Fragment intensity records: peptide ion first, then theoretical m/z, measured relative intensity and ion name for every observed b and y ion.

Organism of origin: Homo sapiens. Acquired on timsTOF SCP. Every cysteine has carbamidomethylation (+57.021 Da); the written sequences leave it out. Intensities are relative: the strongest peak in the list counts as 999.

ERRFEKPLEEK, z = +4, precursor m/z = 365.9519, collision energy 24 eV
359.685 652 b5++
405.198 305 y3
423.733 999 b6++
518.282 278 y4
528.801 449 b8++
589.320 337 b4
593.322 668 b9++
615.335 262 y5
718.363 588 b5
943.511 128 b7

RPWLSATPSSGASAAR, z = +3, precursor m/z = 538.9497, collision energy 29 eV
402.204 922 y9++
404.225 551 y4
475.262 468 y5
532.284 781 y6
553.325 647 b4
619.316 999 y7
640.357 468 b5
685.347 685 b14++
706.348 237 y8
711.394 826 b6
803.401 723 y9
812.441 589 b7
904.448 320 y10
1062.517 58 y12

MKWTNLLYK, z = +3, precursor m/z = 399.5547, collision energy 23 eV
260.143 878 b2
310.176 652 y2
331.160 513 b5++
423.260 773 y3
533.308 999 y8++
536.344 547 y4
751.435 782 y6
774.397 539 b6

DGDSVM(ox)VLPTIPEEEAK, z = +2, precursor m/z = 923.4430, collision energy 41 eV
474.183 631 b5
621.218 820 b6
702.330 471 y6
720.287 547 b7
833.371 999 b8
1013.515 688 y9
1126.599 104 y10
1225.667 377 y11

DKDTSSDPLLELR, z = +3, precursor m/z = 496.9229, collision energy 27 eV
244.129 626 b2
265.668 904 y4++
288.203 613 y2
359.156 563 b3
370.737 904 y6++
417.246 487 y3
423.677 727 b8++
530.330 734 y4
634.268 651 b6
643.414 576 y5
740.466 955 y6
749.295 999 b7
846.348 348 b8
959.432 405 b9

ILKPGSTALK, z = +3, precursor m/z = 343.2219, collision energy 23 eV
260.197 565 y2
432.282 619 y4
457.787 510 y9++
576.335 727 y6
673.388 999 y7
801.483 684 y8

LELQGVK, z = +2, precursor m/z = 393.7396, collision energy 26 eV
243.134 784 b2
303.203 600 y3
431.261 55 y4
541.298 858 b5
544.345 999 y5
640.366 355 b6
673.388 533 y6

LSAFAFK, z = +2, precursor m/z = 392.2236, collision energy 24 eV
294.181 487 y2
365.218 845 y3
512.287 641 y4
583.324 999 y5
670.356 414 y6

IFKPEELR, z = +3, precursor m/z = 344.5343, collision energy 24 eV
288.203 411 y2
386.222 558 y6++
417.246 382 y3
546.288 536 y4
643.341 999 y5

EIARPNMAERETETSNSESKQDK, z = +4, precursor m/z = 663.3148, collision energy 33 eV
303.166 999 y5++
367.688 831 y6++
390.198 649 y3
411.204 912 y7++
468.225 663 y8++
511.741 860 y9++
518.293 445 y4
562.265 613 y10++
605.325 780 y5
649.320 620 b11++
681.368 306 b6
734.368 605 y6
764.365 613 b13++
814.888 678 b14++
821.400 460 y7
858.404 948 b15++
915.426 802 b16++
935.443 321 y8
958.942 678 b17++
1022.475 620 y9
1042.464 583 y18++

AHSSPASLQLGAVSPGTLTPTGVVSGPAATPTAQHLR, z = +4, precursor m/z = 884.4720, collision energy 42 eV
288.203 596 y2
376.190 771 b8++
383.167 105 b4
411.733 905 y7++
425.262 666 y3
440.220 602 b9++
496.762 625 b10++
497.775 526 y9++
525.272 999 b11++
551.257 467 b6
553.320 403 y4
560.791 789 b12++
581.820 520 y11++
610.325 619 b13++
610.331 520 y12++
624.358 409 y5
638.289 520 b7
653.841 304 b14++
653.847 631 y13++
703.381 619 y14++
751.373 549 b8
781.402 444 b17++
781.426 567 y16++
822.458 491 y7
879.432 409 b9
880.476 315 y18++
923.506 532 y8
987.518 520 b21++
992.516 456 b10
994.543 427 y9
1065.580 327 y10
1115.097 596 b24++
1115.103 339 y23++
1120.575 707 b12
1158.613 111 b25++
1158.619 321 y24++
1162.633 350 y11
1208.153 391 y25++
1219.643 146 b13
1219.654 245 y12
1306.688 53 y13

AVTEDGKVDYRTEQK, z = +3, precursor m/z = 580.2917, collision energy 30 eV
272.160 226 b3
275.171 277 y2
412.717 336 y6++
470.230 124 y7++
573.251 196 b6
583.812 411 y9++
612.323 354 y10++
661.363 242 y5
669.836 223 y11++
732.852 360 b13++
734.357 330 y12++
784.881 999 y13++
824.426 290 y6
834.415 210 y14++
915.442 81 b9
939.453 62 y7
1038.521 142 y8